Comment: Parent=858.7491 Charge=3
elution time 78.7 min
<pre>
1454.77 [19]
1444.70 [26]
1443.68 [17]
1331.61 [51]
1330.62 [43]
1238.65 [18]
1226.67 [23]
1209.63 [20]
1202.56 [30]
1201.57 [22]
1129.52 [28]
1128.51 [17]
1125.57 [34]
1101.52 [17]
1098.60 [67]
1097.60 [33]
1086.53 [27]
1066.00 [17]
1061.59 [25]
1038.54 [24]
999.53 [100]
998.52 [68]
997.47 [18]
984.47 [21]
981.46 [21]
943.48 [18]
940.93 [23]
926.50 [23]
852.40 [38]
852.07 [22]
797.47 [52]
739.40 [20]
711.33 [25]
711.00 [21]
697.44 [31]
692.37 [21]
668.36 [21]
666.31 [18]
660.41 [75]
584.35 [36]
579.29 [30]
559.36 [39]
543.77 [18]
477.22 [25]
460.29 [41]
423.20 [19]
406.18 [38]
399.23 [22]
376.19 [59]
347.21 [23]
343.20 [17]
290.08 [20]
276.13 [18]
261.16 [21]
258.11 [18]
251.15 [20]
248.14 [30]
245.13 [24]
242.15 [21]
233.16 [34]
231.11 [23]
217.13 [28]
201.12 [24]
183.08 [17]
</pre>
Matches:
  QFFALAGNADEGDLSGELAAFM(ox)KR [probable, 90%]
Modified residues: oxidation on M22; Theoretical neutral mass: 2573.2220 Da; Intensity explained: 13%; Protein's organism: Dreissena polymorpha; Observed mass: 2573.225 Da; Order taken from the database: Q1-F2, A4-D13, G16-L18, A20-R24
Matched peaks: a2 248.14; b2 276.13; b3-NH3 406.18; b3 423.20; b4-NH3 477.22; y5 668.36; y6 739.40; y9 1038.54; y10 1125.57; y11 1238.65
Probable second peptide in the scan: EAGLAHLC(cam)EFIEDC(cam)EHTVLATR [z=3] - b3 258.11; y3 347.21; y4 460.29; y5 559.36; b6 579.29; y6 660.41; b7 692.37; b8 852.40; y8 926.50; y9 1086.53; b10 1128.51; y10 1201.57

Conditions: Organism of origin: Dreissena polymorpha. The digestion used trypsin. The spectra were recorded on Q Exactive.